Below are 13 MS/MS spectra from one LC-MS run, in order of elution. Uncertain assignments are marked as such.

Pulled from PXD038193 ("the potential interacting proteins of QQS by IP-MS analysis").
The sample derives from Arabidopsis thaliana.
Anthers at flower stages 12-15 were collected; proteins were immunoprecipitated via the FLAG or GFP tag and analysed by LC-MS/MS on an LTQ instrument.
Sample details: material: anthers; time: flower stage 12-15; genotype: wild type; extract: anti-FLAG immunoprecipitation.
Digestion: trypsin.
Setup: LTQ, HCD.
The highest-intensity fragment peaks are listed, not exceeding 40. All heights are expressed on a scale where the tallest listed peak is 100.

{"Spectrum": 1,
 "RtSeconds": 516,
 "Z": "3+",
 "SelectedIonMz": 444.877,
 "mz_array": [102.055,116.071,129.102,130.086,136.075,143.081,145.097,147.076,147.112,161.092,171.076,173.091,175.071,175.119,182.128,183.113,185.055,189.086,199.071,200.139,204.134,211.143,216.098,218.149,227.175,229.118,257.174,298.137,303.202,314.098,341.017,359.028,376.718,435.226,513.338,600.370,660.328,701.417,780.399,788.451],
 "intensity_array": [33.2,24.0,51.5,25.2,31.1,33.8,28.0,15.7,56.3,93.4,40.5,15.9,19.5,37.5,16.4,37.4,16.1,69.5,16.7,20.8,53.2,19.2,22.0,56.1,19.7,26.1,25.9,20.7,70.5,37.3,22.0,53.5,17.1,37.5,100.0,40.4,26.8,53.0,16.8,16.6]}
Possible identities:
  SSSQYPDVNHAK | highly likely, 85%
Residues whose order the peaks leave open: S3-Y5, P6-H10
What each peak is: 129.10 is y1-18; 130.09 is y1-17; 136.08 is imm Y; 147.08 is a2; 147.11 is y1; 175.07 is b2; 200.14 is y2-18; 218.15 is y2; 780.40 is y7

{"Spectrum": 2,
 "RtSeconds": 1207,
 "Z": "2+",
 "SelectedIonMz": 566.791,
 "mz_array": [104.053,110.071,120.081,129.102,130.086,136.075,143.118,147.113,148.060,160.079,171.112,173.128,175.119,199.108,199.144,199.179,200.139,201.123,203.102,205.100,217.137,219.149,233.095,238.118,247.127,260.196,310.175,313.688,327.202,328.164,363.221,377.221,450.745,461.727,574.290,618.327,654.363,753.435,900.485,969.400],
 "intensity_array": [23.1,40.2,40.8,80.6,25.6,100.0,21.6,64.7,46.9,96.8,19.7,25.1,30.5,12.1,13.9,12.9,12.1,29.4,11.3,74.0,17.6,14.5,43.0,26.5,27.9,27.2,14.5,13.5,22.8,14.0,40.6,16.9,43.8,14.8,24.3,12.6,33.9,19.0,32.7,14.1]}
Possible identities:
  MTPTKPMVVE | more likely than not, 65%
What each peak is: 104.05 is imm M; 148.06 is y1; 205.10 is a2; 233.10 is b2; 247.13 is y2; 327.20 is internal PTK; 450.75 is y8^2+; 574.29 is y5; 654.36 is internal PTKPMV; 900.49 is y8

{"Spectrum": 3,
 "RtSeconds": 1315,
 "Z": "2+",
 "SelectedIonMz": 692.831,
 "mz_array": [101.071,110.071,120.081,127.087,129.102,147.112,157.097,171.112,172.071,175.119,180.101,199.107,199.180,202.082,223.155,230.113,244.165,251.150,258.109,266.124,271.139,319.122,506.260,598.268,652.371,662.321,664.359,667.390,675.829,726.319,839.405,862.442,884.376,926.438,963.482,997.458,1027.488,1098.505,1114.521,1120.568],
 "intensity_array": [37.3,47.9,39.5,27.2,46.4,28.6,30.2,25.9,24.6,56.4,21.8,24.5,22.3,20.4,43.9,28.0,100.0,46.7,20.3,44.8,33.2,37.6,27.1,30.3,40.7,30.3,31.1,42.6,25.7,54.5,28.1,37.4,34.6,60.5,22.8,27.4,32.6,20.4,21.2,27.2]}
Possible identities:
  VGNSTSIQEM[Oxidation]FR | almost certain, 99%
Residues whose order the peaks leave open: V1-G2, E9-F11
What each peak is: 101.07 is imm Q; 120.08 is imm F; 129.10 is a2; 157.10 is b2; 175.12 is y1; 271.14 is b3; 598.27 is y4; 662.32 is y5-64; 726.32 is y5; 839.41 is y6; 862.44 is y7-64; 926.44 is y7; 963.48 is y8-64; 1027.49 is y8; 1114.52 is y9

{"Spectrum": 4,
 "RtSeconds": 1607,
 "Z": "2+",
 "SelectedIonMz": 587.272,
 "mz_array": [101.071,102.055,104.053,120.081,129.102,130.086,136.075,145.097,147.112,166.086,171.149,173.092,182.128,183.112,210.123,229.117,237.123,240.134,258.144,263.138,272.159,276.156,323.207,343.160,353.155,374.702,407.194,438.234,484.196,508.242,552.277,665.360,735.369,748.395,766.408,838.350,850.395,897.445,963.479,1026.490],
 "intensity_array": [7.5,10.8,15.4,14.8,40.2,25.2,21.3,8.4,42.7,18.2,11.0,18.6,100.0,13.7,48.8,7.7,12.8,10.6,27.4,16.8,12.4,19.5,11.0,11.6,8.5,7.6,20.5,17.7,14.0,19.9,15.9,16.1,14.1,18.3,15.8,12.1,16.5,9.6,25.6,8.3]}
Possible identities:
  SHQMPEQVAF | highly likely, 85%
Residues whose order the peaks leave open: S1-Q3, P5-Q7
What each peak is: 101.07 is imm Q; 102.06 is imm E; 104.05 is imm M; 120.08 is imm F; 166.09 is y1; 237.12 is y2; 353.16 is b3; 484.20 is b4; 838.35 is b7

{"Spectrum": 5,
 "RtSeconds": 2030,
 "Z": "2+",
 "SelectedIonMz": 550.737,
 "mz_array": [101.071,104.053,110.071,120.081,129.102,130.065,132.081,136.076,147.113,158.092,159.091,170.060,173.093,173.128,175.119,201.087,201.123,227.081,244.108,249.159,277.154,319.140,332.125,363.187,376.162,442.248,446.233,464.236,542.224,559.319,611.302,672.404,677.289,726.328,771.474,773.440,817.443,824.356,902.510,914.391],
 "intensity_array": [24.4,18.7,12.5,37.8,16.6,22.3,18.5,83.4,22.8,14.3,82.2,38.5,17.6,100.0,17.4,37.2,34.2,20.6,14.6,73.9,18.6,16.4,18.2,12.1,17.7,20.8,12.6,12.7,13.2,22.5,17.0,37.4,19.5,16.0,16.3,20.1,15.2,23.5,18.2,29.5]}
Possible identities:
  WGMDFTTDK | almost certain, 98%
Residues whose order the peaks leave open: T7-D8
What each peak is: 104.05 is imm M; 120.08 is imm F; 129.10 is y1-18; 147.11 is y1; 159.09 is imm W; 244.11 is b2; 363.19 is y3; 464.24 is y4; 542.22 is p-17^2+; 611.30 is y5; 726.33 is y6; 914.39 is y8

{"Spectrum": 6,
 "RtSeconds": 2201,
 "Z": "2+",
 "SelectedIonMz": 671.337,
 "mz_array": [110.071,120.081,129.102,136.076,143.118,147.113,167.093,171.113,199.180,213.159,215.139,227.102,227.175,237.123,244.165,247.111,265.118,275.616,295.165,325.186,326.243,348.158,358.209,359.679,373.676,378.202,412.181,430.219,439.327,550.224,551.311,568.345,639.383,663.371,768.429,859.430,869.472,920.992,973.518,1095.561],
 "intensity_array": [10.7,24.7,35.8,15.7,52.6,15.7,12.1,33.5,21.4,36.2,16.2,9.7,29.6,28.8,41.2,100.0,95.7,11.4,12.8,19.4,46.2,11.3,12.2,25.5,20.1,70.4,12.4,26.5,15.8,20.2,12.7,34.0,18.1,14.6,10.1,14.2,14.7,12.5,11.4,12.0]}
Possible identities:
  HIGMIAGGSGITPM | about even, 40%
What each peak is: 110.07 is imm H; 247.11 is y2; 348.16 is y3; 1095.56 is b12

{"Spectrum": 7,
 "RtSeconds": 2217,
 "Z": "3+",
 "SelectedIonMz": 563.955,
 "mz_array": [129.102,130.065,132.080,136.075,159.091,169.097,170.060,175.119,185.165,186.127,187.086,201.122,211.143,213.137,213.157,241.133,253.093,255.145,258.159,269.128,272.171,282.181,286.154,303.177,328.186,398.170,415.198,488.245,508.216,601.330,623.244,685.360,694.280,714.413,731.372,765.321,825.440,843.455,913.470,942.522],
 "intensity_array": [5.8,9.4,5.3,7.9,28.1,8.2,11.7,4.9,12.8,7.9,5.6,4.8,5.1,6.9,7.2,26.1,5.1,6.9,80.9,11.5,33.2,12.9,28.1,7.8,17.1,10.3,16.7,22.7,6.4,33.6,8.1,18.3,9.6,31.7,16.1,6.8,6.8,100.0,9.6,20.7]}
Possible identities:
  AQETIVIGLAADSGC[Carbamidomethyl]GK | highly likely, 90%
Species: Arabidopsis thaliana; Residues whose order the peaks leave open: A1-L9, S13-K17
What each peak is: 129.10 is y1-18; 508.22 is y5; 623.24 is y6; 694.28 is y7; 765.32 is y8

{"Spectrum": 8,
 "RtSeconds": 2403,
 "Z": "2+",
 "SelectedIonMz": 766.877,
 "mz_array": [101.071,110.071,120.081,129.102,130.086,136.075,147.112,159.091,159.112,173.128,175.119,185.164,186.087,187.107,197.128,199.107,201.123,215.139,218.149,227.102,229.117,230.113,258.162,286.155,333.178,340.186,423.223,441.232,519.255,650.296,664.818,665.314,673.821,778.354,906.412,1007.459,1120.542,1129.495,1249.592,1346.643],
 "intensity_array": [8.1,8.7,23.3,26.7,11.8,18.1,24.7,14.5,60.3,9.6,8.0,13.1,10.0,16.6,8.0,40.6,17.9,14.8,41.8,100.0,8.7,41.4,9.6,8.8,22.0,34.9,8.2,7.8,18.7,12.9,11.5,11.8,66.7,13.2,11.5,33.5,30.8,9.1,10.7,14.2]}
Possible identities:
  SVPELTQQMWDAK | almost certain, 99%
Residues whose order the peaks leave open: S1-V2
What each peak is: 101.07 is imm Q; 129.10 is y1-18; 130.09 is y1-17; 147.11 is y1; 159.09 is imm W; 159.11 is a2; 187.11 is b2; 197.13 is internal VP; 199.11 is internal PE-28; 201.12 is y2-17; 215.14 is internal LT; 218.15 is y2; 227.10 is internal PE; 230.11 is internal TQ; 333.18 is y3; 340.19 is internal PEL; 441.23 is internal PELT; 519.26 is y4; 650.30 is y5; 664.82 is y11-18^2+; 665.31 is y11-17^2+; 673.82 is y11^2+; 778.35 is y6; 906.41 is y7; 1007.46 is y8; 1120.54 is y9; 1249.59 is y10; 1346.64 is y11

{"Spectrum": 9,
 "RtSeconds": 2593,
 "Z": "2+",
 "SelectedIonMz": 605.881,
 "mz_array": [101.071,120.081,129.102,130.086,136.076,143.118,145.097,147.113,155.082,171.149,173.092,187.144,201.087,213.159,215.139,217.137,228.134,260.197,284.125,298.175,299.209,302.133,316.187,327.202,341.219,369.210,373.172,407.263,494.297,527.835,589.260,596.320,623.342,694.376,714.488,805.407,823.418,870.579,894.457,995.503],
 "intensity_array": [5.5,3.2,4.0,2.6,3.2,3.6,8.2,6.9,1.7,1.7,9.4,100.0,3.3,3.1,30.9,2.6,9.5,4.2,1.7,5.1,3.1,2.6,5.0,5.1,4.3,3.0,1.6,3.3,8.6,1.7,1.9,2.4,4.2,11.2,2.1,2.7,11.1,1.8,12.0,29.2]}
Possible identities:
  VGPSGVTIVIIR | more likely than not, 65%
What each peak is: 129.10 is a2; 527.84 is y10^2+; 714.49 is y6; 870.58 is y8

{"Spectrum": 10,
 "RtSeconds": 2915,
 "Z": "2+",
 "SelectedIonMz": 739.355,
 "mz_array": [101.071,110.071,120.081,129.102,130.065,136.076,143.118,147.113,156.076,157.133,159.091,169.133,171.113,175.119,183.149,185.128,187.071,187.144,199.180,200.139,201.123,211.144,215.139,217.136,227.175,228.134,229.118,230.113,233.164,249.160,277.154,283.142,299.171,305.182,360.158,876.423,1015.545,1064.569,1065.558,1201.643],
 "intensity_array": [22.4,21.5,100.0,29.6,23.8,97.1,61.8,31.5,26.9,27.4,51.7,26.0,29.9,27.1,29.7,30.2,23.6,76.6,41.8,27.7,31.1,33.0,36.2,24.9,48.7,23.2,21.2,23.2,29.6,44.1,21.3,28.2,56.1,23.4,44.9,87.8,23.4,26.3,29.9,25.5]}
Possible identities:
  LMDLEPGTMDSLR | less likely, 25%
  LMDLEPGTMDSIR | less likely, 25%
Leucine and isoleucine cannot be told apart here.
What each peak is, taking the likeliest candidate: 175.12 is y1; 217.14 is a2; 360.16 is b3; 876.42 is y8

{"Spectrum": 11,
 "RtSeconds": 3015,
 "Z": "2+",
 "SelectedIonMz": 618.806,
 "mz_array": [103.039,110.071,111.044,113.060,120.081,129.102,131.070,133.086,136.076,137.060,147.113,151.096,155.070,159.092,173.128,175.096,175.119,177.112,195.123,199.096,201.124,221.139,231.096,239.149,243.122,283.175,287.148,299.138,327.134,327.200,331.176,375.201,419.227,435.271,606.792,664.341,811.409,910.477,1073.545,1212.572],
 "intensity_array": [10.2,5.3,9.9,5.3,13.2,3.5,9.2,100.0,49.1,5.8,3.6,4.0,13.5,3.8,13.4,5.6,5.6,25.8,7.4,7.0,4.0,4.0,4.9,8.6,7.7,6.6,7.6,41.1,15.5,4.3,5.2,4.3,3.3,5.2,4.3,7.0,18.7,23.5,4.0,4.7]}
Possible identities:
  YYVFNDIFR | almost certain, 99%
Species: Arabidopsis thaliana; Residues whose order the peaks leave open: N5-D6, I7-F8
What each peak is: 120.08 is imm F; 136.08 is imm Y; 175.12 is y1; 299.14 is a2; 327.13 is b2; 435.27 is y3; 664.34 is y5; 811.41 is y6; 910.48 is y7; 1073.55 is y8

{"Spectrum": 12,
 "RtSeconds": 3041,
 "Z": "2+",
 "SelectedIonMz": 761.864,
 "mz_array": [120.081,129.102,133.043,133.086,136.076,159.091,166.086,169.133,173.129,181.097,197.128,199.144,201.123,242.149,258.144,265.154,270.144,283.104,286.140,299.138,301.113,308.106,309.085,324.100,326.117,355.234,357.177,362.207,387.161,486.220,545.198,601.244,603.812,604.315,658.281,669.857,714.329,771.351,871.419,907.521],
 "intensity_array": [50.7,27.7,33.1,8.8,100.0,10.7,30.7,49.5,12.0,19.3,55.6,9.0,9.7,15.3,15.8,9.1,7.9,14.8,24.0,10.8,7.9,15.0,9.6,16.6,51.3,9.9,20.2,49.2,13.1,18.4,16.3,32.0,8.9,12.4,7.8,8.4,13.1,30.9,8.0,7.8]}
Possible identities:
  EGNFDLVGNNTPVF | highly likely, 85%
Residues whose order the peaks leave open: E1-N3, F4-T11
What each peak is: 120.08 is imm F; 166.09 is y1; 265.15 is y2; 283.10 is b3-18; 301.11 is b3; 362.21 is y3; 387.16 is internal GNNT; 545.20 is b5-18; 658.28 is b6-18

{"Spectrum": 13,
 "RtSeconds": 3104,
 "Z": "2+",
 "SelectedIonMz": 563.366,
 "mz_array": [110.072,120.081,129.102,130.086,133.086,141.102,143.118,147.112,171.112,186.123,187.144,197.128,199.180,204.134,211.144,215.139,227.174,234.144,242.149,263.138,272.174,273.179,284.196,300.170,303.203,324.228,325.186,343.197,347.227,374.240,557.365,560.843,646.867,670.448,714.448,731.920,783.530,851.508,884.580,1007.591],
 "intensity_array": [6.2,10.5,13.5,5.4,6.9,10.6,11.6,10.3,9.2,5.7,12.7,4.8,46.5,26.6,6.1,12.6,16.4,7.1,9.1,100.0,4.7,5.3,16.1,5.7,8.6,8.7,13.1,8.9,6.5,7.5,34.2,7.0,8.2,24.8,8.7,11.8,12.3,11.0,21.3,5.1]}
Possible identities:
  AGITILPLLSK | almost certain, 99%
Residues whose order the peaks leave open: A1-I3, P7-L8
What each peak is: 129.10 is y1-18; 130.09 is y1-17; 147.11 is y1; 234.14 is y2; 242.15 is b3; 324.23 is internal ILP; 325.19 is b4-18; 343.20 is b4; 347.23 is y3; 557.37 is y5; 670.45 is y6; 783.53 is y7; 884.58 is y8